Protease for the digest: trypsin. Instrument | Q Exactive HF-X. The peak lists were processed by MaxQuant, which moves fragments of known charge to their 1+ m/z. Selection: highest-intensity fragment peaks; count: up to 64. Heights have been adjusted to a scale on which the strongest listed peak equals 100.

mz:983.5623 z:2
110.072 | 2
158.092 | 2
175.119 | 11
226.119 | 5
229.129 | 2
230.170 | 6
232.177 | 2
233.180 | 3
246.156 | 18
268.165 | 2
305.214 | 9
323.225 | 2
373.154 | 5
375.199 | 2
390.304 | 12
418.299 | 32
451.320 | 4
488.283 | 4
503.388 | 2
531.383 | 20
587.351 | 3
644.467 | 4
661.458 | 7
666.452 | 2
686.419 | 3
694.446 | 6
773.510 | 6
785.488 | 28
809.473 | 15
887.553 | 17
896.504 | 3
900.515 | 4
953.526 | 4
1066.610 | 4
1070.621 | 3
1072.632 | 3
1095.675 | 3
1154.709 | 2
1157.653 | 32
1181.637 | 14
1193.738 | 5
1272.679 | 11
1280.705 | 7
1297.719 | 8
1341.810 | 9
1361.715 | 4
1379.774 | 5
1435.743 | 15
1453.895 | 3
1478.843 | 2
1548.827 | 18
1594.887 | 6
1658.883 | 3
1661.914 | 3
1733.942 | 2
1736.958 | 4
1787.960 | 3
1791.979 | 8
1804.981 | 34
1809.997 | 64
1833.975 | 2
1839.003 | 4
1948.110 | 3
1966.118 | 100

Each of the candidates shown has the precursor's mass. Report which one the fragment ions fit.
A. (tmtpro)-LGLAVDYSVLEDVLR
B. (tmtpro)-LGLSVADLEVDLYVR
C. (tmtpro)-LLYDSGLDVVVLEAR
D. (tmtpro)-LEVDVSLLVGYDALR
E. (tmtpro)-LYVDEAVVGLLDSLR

(C)
Matched fragment ions of the b and y series: 4 for A, 4 for B, 24 for C, 4 for D and 4 for E.

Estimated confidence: 99%
Peaks accounted for:
175.12: y1
246.16: y2
375.20: y3
488.28: y4
587.35: y5
686.42: y6
785.49: y7
900.52: y8
1070.62: y10
1157.65: y11
1272.68: y12
1435.74: y13
1548.83: y14
418.30: b1
531.38: b2
694.45: b3
809.47: b4
896.50: b5
953.53: b6
1066.61: b7
1181.64: b8
1280.71: b9
1379.77: b10
1478.84: b11
158.09: y1-NH3
229.13: y2-NH3
390.30: a1
503.39: a2
666.45: a3
1966.12: p
305.21: cleaved tag